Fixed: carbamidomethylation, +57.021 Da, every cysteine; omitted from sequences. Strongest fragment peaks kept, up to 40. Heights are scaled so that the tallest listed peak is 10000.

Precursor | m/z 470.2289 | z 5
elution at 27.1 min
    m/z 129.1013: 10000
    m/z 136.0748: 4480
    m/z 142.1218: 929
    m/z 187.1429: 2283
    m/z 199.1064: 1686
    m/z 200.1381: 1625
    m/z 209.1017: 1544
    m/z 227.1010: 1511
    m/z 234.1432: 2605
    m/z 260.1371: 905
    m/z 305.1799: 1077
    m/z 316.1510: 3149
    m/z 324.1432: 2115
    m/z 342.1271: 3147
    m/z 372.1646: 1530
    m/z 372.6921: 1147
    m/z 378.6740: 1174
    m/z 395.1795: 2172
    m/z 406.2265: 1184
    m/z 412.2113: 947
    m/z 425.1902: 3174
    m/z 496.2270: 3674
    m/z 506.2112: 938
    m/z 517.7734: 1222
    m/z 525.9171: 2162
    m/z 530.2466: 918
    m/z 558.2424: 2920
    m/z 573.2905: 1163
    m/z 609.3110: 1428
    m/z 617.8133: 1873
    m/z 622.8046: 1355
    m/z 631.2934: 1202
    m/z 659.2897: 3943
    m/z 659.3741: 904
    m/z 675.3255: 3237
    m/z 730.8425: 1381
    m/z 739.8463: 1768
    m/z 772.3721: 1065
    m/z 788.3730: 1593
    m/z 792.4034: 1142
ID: LTWHAYPEDAENKEKETAKS (confident)
Modifications: none
Chemical formula: C103H155N27O36
Theoretical neutral mass: 2346.1128 Da
Share of listed intensity explained: 57%
From protein: Chromobox protein homolog 5 (CBX5, P45973)
Protein positions: 172-191
Protein's organism: Homo sapiens
Measured neutral mass: 2346.108 Da
Residues whose order the peaks leave open: L1-A5, A10-E11, N12-K13, E14-E16, K19-S20
Ions assigned: 136.0748 (Y immonium); 496.2270 (internal TWHA); 675.3255 (y12++); 425.1902 (internal TWH); 342.1271 (internal PED); 558.2424 (internal WHAY); 234.1432 (y2); 187.1429 (a2); 395.1795 (internal WHA); 525.9171 (y14+++); 617.8133 (y11++); 739.8463 (y13++); 788.3730 (y14++); 372.1646 (internal HAY); 609.3110 (b5); 730.8425 (y13-H2O++); 517.7734 (y9++); 406.2265 (y4); 573.2905 (y10-H2O++); 792.4034 (y7); 305.1799 (y3); 772.3721 (b6); 412.2113 (y11+++)

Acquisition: The sample analysed here came from Homo sapiens. Sample conditions: clinical group: histologically normal; time: fetal; material: heart; extract: basic reversed-phase peptide fractionation; method: basic reversed-phase fractionation, LTQ Orbitrap Elite; fraction: 19. Fragmentation mode: HCD.